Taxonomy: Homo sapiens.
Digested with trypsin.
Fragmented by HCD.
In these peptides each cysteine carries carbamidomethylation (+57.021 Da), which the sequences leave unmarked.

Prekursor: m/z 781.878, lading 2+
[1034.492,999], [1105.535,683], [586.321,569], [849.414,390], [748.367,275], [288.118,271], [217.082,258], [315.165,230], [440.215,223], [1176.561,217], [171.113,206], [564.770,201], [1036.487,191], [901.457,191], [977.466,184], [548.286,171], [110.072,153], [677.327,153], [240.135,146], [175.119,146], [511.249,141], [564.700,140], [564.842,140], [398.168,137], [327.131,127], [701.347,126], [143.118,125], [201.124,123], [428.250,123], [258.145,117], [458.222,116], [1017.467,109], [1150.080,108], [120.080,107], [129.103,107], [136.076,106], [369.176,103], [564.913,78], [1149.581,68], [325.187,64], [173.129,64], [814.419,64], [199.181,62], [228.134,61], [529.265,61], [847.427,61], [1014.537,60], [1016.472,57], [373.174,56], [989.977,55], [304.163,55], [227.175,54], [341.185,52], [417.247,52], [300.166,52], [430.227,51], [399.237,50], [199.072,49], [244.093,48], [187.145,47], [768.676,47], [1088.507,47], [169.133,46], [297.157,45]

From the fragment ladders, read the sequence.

Charge 2+ and m/z 781.878 put the neutral mass of the precursor at 1561.741 Da.

Take water plus a proton (19.018) as the start and read the y series from the C-terminus:
y1 175.119: +156.101 = R
y2 304.163: +129.044 = E
y3 417.247: +113.084 = L/I
y4 548.286: +131.039 = M
y5 677.327: +129.041 = perhaps E
y6 748.367: +71.040 = A
y7 849.414: +101.047 = T
y8 977.466: +128.052 = Q
y9 1034.492: +57.026 = G
y10 1105.535: +71.043 = A
y11 1176.561: +71.026 = A
Taking the last y ion from MH+ leaves 386.19 = residues not identified by this step

b ladder as read from the N-terminus, with a proton (1.007) as the base:
b2 171.113: +170.106 = a gap, perhaps A + V, or G + L/I
b3 258.145: +87.032 = S
b5 458.222: +200.077 = a gap, perhaps A + E
b6 529.265: +71.043 = A

From b 258.145, y 1176.561 and the neutral mass: 129.05 = E

Together the steps give [170.106 Da]SEAAGQTA[129.041 Da]MLER, with each open stretch written as its mass. Each L may be isoleucine.

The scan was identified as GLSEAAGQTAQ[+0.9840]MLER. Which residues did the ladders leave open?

170.106 Da is GL, whose residues add up to 170.106.
129.041 Da is Q[+0.9840], whose residues add up to 129.043.
The whole peptide comes to 1561.741 Da, against 1561.741 measured.

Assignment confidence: 0.99
Marked peaks:
1034.492,y9
1105.535,y10
849.414,y7
748.367,y6
288.118,SEA internal
217.082,SE internal
440.215,b5-H2O
1176.561,y11
171.113,b2
977.466,y8
548.286,y4
677.327,y5
240.135,b3-H2O
175.119,y1
511.249,b6-H2O
143.118,a2
201.124,LS internal
258.145,b3
458.222,b5
1017.467,y9-NH3
369.176,b4-H2O
173.129,LS-CO internal
529.265,b6
1016.472,y9-H2O
304.163,y2
417.247,y3
430.227,a5
399.237,y3-H2O
199.072,SE-H2O internal
1088.507,y10-NH3